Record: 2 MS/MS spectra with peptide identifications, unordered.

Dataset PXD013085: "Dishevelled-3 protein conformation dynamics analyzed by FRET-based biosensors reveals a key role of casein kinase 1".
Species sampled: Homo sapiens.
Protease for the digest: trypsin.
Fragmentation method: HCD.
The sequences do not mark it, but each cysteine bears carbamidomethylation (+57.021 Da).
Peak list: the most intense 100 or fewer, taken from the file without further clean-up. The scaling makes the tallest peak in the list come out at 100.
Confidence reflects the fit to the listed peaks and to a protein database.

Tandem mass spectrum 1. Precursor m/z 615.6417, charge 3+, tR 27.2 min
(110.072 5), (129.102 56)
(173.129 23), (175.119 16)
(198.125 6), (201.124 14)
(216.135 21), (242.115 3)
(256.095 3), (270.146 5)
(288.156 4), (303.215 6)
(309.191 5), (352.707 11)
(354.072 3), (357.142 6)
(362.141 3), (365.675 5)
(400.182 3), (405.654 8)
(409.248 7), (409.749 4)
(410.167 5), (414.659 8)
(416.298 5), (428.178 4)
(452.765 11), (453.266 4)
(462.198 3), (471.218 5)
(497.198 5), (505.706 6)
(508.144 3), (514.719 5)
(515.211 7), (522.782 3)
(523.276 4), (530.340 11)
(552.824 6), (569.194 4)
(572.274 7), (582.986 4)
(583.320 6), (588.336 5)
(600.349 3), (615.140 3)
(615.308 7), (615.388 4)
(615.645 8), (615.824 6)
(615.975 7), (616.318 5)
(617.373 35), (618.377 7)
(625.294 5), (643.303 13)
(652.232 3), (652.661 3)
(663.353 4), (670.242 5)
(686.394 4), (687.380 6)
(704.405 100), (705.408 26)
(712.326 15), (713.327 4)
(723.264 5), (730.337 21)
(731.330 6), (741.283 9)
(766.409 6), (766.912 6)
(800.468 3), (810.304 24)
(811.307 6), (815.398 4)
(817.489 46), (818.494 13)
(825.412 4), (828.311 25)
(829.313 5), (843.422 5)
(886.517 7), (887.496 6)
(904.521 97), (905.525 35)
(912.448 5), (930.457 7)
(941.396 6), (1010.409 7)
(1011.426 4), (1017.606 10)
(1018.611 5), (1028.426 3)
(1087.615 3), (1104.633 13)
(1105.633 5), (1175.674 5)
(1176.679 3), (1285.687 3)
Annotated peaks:
  175.119 y1 +R
  303.215 y2 +K
  416.298 y3 +L
  530.340 y4 +N
  617.373 y5 +S
  309.191 y5(2+)
  704.405 y6 +S
  352.707 y6(2+)
  817.489 y7 +L
  409.248 y7(2+)
  904.521 y8 +S
  452.765 y8(2+)
  1017.606 y9 +I
  1104.633 y10 +S
  552.824 y10(2+)
  1175.674 y11 +A
  588.336 y11(2+)
  815.398 y15(2+)
  216.135 b2 +SK
  569.194 b5 +S(+79.97)DA
  670.242 b6 +T
  741.283 b7 +A
  828.311 b8 +S
  414.659 b8(2+)
  941.396 b9 +I
  1028.426 b10 +S
  514.719 b10(2+)
  600.349 y5-17
  686.394 y6-18
  687.380 y6-17
  800.468 y7-17
  886.517 y8-18
  887.496 y8-17
  1087.615 y10-17
  766.409 y15-98(2+)
  198.125 b2-18
  400.182 b4-98
  471.218 b5-98
  572.274 b6-98
  652.232 b6-18
  643.303 b7-98
  723.264 b7-18
  362.141 b7-18(2+)
  730.337 b8-98
  810.304 b8-18
  365.675 b8-98(2+)
  405.654 b8-18(2+)
  843.422 b9-98
  462.198 b9-18(2+)
  930.457 b10-98
  1010.409 b10-18
  505.706 b10-18(2+)
  582.986 precursor-98(3+)
  615.645 precursor(3+)
  173.129 SI-28 internal
  201.124 SI internal
  270.146 SIS-18 internal
  288.156 SIS internal
  354.072 S(+79.97)DA internal
  409.749 y7(2+)+i
  453.266 y8(2+)+i
  583.320 precursor-98(3+)+i
  615.975 precursor(3+)+i
  618.377 y5+i
  705.408 y6+i
  766.912 y15-98(2+)+i
  811.307 b8-18+i
  818.494 y7+i
  829.313 b8+i
  905.525 y8+i
  1018.611 y9+i
  1105.633 y10+i
  1176.679 y11+i
Potential peptides:
- SKS(+79.97)DATASISLSSNLKR | good, 95%
Calculated mass: 1843.9041 Da
Precursor error: -0.4 ppm
Share of listed intensity explained: 82%
Species: Homo sapiens
Precursor neutral mass: 1843.903 Da

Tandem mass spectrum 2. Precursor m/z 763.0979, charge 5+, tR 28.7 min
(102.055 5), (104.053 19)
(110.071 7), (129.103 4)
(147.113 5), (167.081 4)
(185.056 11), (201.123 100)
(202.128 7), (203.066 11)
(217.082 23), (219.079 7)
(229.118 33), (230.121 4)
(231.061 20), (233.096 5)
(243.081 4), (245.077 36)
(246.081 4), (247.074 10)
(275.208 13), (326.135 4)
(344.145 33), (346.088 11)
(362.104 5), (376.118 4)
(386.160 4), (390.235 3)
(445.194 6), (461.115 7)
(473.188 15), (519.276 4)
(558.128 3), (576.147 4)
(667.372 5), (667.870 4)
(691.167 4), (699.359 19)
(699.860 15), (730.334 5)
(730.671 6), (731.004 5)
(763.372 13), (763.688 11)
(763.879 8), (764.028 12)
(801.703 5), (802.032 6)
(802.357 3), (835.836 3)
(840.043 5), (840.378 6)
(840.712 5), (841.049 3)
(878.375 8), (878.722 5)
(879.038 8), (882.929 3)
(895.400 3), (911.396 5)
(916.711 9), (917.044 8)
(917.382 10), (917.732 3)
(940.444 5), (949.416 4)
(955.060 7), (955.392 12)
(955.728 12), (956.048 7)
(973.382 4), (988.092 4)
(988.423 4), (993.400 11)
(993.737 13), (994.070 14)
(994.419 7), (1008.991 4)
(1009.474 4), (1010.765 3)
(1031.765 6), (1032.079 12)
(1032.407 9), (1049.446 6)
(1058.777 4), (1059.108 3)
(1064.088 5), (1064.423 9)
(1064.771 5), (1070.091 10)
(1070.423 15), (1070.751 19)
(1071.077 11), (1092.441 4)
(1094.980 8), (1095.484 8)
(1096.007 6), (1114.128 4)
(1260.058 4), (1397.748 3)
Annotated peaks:
  147.113 y1 +K
  275.208 y2 +K
  390.235 y3 +D
  519.276 y4 +E
  699.359 y12(2+)
  882.929 y15(2+) +DDH
  940.444 y16(2+) +D
  1094.980 y19(2+) +GDH
  730.334 y19(3+)
  801.703 y21(3+) +DV
  840.043 y22(3+) +D
  878.375 y23(3+) +D
  916.711 y24(3+) +D
  955.060 y25(3+) +D
  993.400 y26(3+) +D
  1070.091 y28(3+) +DD
  229.118 b2 +DL
  344.145 b3 +D
  473.188 b4 +E
  129.103 y1-18
  326.135 b3-18
  201.123 a2
  445.194 a4
  203.066 DD-28 internal
  217.082 DE-28 internal
  219.079 MD-28 internal
  231.061 DD internal
  245.077 DE internal
  247.074 MD internal
  346.088 DDD internal
  362.104 MDD internal
  376.118 DEM internal
  461.115 DDDD internal
  102.055 imm. E
  104.053 imm. M
  110.071 imm. H
  202.128 a2+i
  230.121 b2+i
  246.081 DE internal+i
  699.860 y12(2+)+i
  730.671 y19(3+)+i
  731.004 y19(3+)+2i
  802.032 y21(3+)+i
  840.378 y22(3+)+i
  840.712 y22(3+)+2i
  841.049 y22(3+)+3i
  917.044 y24(3+)+i
  917.382 y24(3+)+2i
  955.392 y25(3+)+i
  955.728 y25(3+)+2i
  993.737 y26(3+)+i
  994.070 y26(3+)+2i
  1070.423 y28(3+)+i
  1070.751 y28(3+)+2i
  1071.077 y28(3+)+3i
  1095.484 y19(2+)+i
Potential peptides:
- DLDEMDDDDDDDDVGDHDDDHPGM(+15.99)EVVLHEDKK | firm, 98%
Calculated mass: 3810.4541 Da
Precursor error: -0.3 ppm
Share of listed intensity explained: 73%
Species: Homo sapiens
Precursor neutral mass: 3810.453 Da